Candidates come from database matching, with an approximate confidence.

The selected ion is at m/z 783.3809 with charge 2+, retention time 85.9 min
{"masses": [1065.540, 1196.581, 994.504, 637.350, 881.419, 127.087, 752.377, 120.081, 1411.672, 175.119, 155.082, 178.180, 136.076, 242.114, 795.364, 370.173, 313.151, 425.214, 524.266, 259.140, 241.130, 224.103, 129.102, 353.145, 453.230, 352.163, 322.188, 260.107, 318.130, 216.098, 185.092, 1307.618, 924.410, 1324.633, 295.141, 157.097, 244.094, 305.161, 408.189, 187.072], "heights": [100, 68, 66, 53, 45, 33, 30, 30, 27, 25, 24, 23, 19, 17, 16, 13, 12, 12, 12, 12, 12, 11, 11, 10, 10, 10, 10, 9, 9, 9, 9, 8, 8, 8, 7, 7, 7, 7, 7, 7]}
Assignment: GPSQMALEDLAMFR 99%
Elemental formula: C67H108N18O21S2
Calculated monoisotopic mass: 1564.7378 Da
Share of listed intensity explained: 82%
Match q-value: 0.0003
Neutral mass: 1564.747 Da
Stretches of unproven order: G1-P2
Peak annotations:
ion	m/z
y9	1065.540
y10	1196.581
y8	994.504
y5	637.350
y7	881.419
a2	127.087
y6	752.377
imm(F)	120.081
y12	1411.672
y1	175.119
b2	155.082
b3	242.114
b4	370.173
internal-PSQ	313.151
y4	524.266
b3-H2O	224.103
b4-NH3	353.145
y3	453.230
b4-H2O	352.163
y2	322.188
internal-QM	260.107
internal-SQ	216.098
internal-PS	185.092
y11-NH3	1307.618
y11	1324.633
internal-PSQ-H2O	295.141
internal-PS-CO	157.097
y2-NH3	305.161

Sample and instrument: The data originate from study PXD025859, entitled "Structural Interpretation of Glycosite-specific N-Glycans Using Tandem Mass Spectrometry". Sample conditions: organism: Mus musculus; material: brain; treatment: sialidase. Enzyme: trypsin. Instrument: Orbitrap Fusion Lumos, HCD.